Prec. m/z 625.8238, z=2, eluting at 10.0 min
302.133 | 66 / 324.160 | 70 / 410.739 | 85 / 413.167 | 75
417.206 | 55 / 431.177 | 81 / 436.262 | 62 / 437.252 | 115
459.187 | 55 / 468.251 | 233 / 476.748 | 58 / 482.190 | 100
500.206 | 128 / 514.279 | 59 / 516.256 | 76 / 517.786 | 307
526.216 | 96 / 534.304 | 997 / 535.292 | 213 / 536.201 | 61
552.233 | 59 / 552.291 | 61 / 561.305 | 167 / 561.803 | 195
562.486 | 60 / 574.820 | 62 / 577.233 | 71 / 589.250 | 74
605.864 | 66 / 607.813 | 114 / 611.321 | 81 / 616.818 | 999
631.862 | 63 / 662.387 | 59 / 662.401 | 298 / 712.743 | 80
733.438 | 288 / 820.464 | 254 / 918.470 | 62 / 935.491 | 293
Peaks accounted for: {"y3": 437.252, "y4": 534.304, "y5": 662.401, "y6": 733.438, "y7": 820.464, "y7++": 410.739, "y8": 935.491, "y8++": 468.251, "y9++": 517.786, "y10++": 561.305, "b4": 431.177, "b6": 589.250, "b10++": 535.292, "y8-NH3": 918.470, "y10-H2O++": 552.291, "b4-H2O": 413.167, "b5-H2O": 500.206, "b9-H2O++": 476.748, "prec-H2O++": 616.818, "internal-SVD": 302.133, "y10++ M+1": 561.803}
Best match: ESVDSAKPRVY
How sure: 0.99
Mods: none; Molecular formula: C54H87N15O19; Calculated monoisotopic mass: 1249.6303 Da; Error: +2.2 ppm; Share of listed intensity explained: 79%; Bond coverage: 9 of 10; Protein match: Vasopressin-neurophysin 2-copeptin (Avp, P35455); Location: 158-168; Taxon: Mus musculus; Observed mass: 1249.633 Da; Order not fixed by the main ion series: R9-V10

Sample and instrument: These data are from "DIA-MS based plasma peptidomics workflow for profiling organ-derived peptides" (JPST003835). Sample source (organism): Mus musculus. Sample details: material: plasma; extract: endogenous peptide extract. Digestion enzyme: none used. For these measurements the instrument was timsTOF HT.